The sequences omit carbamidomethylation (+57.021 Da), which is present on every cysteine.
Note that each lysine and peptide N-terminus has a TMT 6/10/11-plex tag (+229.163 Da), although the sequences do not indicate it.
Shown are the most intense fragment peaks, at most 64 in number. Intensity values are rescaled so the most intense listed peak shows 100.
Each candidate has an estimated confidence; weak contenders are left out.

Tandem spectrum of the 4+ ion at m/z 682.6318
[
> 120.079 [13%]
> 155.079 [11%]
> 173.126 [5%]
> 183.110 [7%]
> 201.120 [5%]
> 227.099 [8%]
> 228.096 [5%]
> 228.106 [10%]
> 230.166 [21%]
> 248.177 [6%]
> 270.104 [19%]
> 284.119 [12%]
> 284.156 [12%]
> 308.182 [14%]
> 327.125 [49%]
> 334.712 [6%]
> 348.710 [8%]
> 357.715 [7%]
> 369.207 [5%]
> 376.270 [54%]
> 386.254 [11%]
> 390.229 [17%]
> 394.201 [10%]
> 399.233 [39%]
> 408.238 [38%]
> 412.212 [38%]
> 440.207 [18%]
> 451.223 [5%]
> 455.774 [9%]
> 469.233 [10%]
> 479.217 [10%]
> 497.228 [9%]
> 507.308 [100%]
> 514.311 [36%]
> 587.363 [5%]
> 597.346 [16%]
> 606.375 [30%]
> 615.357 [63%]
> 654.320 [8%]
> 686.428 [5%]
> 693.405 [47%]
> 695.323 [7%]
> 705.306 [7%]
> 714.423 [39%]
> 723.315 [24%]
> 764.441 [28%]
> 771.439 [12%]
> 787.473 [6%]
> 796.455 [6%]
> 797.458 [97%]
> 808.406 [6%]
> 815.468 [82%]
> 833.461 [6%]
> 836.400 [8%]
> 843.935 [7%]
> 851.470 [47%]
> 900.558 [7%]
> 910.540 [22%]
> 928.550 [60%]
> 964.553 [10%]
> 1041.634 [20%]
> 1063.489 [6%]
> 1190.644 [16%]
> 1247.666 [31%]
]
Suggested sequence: GVQTVTLIPGDGIGPEISASVMK
Assignment confidence: 0.99
PTMs: only the fixed ones
Formula: C115[13C]8H209N27[15N]2O37S
Theoretical neutral mass: 2726.5294 Da
Mass error: -11.5 ppm
Intensity explained: 74%
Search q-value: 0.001
Protein match: Isocitrate dehydrogenase [NAD] subunit alpha, mitochondrial (Idh3a, Q9D6R2)
Position in protein: 30-52
Species: Mus musculus
Termini: one end was not made by the enzyme
Fragment assignments: 376.27 y1, 507.31 y2, 606.38 y3, 693.41 y4, 764.44 y5, 851.47 y6, 964.55 y7, 1190.64 y9, 1247.67 y10, 843.94 y15++, 386.25 b2, 514.31 b3, 615.36 b4, 714.42 b5, 815.47 b6, 928.55 b7, 1041.63 b8, 833.46 y6-H2O, 597.35 b4-H2O, 797.46 b6-H2O, 910.54 b7-H2O, 587.36 a4, 686.43 a5, 787.47 a6, 900.56 a7, 155.08 internal PG, 173.13 internal TV-CO, 183.11 internal TV-H2O, 201.12 internal TV, 227.10 internal PE, 270.10 internal PGD, 284.12 internal GPE, 327.13 internal PGDG, 440.21 internal PGDGI, 497.23 internal PGDGIG, 230.17 cleaved tag

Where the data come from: Taxon: Mus musculus. The sample: run type: fraction series; material: striatum; mixed conditions: vehicle + L-dopa and sitagliptin + L-dopa; fraction: fraction 09. Digestion: trypsin. Fragment spectra were generated by HCD and measured on Orbitrap Exploris 240.